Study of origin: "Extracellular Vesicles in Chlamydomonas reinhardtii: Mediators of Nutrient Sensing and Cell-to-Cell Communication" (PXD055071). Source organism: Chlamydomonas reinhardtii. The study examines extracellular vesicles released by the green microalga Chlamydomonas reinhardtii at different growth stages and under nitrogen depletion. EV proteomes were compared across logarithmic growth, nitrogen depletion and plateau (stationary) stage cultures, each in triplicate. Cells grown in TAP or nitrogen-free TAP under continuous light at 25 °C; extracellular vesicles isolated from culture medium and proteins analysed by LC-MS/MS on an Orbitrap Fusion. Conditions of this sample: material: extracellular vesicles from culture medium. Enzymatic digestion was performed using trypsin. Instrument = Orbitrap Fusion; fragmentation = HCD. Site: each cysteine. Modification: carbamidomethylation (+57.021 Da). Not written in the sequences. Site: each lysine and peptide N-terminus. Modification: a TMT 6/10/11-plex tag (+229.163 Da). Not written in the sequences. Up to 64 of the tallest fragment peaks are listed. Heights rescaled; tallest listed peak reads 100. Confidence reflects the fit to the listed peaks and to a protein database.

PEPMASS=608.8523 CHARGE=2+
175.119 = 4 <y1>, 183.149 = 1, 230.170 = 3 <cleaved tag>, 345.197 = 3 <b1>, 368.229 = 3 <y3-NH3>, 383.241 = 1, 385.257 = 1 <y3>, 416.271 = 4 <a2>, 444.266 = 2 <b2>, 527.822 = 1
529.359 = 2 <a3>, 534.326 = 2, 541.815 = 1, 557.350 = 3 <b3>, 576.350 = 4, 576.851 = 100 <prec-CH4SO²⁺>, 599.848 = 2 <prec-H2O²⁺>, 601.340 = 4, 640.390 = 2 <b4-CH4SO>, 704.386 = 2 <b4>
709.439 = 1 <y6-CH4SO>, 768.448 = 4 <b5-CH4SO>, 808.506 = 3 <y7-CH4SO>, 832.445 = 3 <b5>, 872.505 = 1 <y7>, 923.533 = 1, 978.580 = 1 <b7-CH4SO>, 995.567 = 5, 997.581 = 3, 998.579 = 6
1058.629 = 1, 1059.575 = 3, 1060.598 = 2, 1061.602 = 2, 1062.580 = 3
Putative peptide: DVLM[+15.9949]QPIR, probability 0.99
PTMs: oxidation on M4
Chemical formula: C50[13C]4H94N13[15N]O15S
Theoretical neutral mass: 1215.6848 Da
Precursor error: +4.3 ppm
Explained intensity: 77%
Cleavages seen: 6 of 7
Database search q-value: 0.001
Protein: Uncharacterized protein (CHLRE_02g079300v5, A8IAJ1)
Organism: Chlamydomonas reinhardtii
Measured neutral mass: 1215.690 Da